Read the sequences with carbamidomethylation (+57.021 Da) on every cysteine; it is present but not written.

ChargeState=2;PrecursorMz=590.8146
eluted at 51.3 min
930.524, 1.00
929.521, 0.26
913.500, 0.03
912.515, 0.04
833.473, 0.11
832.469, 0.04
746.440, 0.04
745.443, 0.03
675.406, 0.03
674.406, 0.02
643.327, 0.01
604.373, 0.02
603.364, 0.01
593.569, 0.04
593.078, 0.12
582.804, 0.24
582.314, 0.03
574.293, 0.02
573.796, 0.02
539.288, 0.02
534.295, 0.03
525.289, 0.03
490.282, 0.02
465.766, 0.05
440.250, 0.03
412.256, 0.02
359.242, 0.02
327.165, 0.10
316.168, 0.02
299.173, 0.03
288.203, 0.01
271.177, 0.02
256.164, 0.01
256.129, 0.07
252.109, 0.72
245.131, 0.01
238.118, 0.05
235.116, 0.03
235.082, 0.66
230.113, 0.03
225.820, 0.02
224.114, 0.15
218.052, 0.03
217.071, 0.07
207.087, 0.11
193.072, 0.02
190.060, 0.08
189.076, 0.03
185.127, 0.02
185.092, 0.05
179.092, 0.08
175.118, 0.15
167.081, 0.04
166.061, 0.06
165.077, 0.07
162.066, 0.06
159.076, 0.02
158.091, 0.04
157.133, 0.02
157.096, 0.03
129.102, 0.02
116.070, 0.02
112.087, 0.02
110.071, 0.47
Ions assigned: {"y1 +R": 175.118, "y2 +L": 288.203, "y3 +A": 359.242, "y4 +M": 490.282, "y5 +L": 603.364, "y6 +A": 674.406, "y7 +A": 745.443, "y8 +S": 832.469, "y9 +P": 929.521, "b2 +NH": 252.109, "y1-NH3": 158.091, "y2-NH3": 271.177, "y10-NH3²⁺": 525.289, "b2-NH3": 235.082, "a2": 224.114, "internal PS-CO": 157.096, "internal AL-CO": 157.133, "internal SA": 159.076, "internal PS-H2O": 167.081, "internal PS": 185.092, "internal AL": 185.127, "internal SAA": 230.113, "internal PSA-H2O": 238.118, "internal LM": 245.131, "internal PSA": 256.129, "internal AAL": 256.164, "internal ALM": 316.168, "internal PSAA": 327.165, "internal PSAAL": 440.250, "immonium H": 110.071, "immonium R-NH3": 112.087}
Leading candidate: NHPSAALMALR (99%)
Elemental formula: C50H85N17O14S
Monoisotopic mass: 1179.6183 Da
Precursor error: -3.1 ppm
Bonds covered: 9 of 10
Organism: Homo sapiens
Precursor neutral mass: 1179.615 Da
Peptide ends: one end was not made by the enzyme
Stretches of unproven order: N1-H2

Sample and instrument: The specimen is from Homo sapiens. Recorded for this sample: strain: Expi293F; material: purified recombinant PBAF complex bound to acetylated nucleosome; treatment: DSS cross-linking with ADP-BeF3. Proteins were digested with trypsin. MS2 spectra: HCD, acquired on Q Exactive.